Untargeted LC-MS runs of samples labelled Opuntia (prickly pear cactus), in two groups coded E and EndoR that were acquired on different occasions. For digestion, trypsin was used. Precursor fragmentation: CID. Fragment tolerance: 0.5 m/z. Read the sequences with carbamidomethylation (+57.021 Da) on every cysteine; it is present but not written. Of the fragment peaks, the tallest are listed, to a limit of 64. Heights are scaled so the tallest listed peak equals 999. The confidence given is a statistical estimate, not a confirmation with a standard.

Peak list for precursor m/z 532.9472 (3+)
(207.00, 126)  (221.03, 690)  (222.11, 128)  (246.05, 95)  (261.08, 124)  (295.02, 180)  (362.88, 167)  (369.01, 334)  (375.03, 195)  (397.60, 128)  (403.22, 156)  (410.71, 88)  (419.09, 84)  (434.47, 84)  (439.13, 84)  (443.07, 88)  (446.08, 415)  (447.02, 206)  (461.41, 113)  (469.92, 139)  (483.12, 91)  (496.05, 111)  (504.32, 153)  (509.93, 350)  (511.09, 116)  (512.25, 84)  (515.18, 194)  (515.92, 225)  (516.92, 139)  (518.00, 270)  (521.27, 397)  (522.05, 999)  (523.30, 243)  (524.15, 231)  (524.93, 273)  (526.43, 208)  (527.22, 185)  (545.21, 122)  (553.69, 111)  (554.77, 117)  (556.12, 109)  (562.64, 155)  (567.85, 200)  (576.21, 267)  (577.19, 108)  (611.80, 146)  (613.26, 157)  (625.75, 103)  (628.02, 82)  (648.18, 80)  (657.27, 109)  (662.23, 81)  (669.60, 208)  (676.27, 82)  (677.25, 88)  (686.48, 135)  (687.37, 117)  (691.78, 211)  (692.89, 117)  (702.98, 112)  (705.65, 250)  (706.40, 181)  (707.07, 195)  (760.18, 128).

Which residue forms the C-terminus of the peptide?
Arginine (R).

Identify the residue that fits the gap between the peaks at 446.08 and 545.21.
It works out to 99.13, which fits valine (V) (residue mass 99.07).

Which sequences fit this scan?
#1 WPGFHVITNVAEAR (prob. 0.99)

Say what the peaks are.
- 246.05: y2
- 446.08: y4
- 545.21: y5
- 362.88: b6^2+
- 469.92: b8^2+
- 611.80: b11^2+

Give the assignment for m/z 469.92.
m/z 469.92 represents b8^2+, namely the first 8 residues (WPGFHVIT), charge 2+.